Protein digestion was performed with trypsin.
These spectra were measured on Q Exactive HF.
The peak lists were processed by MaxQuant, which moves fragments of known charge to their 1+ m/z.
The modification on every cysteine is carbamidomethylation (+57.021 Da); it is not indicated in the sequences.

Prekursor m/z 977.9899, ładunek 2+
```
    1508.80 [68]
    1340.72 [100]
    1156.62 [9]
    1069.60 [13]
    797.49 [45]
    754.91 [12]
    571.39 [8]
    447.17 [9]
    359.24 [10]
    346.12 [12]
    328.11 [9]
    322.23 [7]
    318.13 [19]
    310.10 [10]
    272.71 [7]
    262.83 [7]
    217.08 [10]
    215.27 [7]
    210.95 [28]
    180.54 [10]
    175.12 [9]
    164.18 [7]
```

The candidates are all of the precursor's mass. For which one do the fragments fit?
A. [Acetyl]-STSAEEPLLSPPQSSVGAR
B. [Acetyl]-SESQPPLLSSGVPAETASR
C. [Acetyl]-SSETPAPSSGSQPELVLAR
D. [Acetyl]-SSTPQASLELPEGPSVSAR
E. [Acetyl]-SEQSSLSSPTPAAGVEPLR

Best fit: C
Looking at matched b and y ions, we get 2 for A, 2 for B, 12 for C, 3 for D and 1 for E.

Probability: 99%
Explained peaks: y1 = 175.12 | b2 = 217.08 | a3 = 318.13 | b3-18 = 328.11 | b3 = 346.12 | y3 = 359.24 | b4 = 447.17 | y5 = 571.39 | y15^2 = 754.91 | y7 = 797.49 | y10 = 1069.60 | y11 = 1156.62 | y13 = 1340.72 | y15 = 1508.80